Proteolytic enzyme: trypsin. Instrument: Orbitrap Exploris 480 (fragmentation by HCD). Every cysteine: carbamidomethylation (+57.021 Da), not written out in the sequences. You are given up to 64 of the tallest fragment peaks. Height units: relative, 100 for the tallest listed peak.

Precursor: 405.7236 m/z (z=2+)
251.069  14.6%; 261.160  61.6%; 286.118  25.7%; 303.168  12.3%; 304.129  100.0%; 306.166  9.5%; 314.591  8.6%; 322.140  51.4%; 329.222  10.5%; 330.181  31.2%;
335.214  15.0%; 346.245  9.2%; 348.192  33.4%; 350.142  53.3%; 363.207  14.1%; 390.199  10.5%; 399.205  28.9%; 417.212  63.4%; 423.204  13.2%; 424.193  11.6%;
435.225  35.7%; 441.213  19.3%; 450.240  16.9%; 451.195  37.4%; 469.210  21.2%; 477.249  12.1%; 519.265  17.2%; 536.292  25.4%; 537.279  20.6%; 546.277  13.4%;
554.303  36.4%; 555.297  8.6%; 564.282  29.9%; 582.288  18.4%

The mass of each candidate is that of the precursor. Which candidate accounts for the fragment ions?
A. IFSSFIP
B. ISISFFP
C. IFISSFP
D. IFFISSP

Best fit: A
Count the b and y ions that match: 4 for A, 0 for B, 1 for C and 1 for D.

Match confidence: probable
Peak identities: [(261.16, "b2"), (304.13, "FSS-H2O internal"), (322.14, "FSS internal"), (330.18, "b3-H2O"), (348.19, "b3"), (417.21, "b4-H2O"), (435.23, "b4"), (469.21, "FSSF internal"), (564.28, "b5-H2O"), (582.29, "b5")]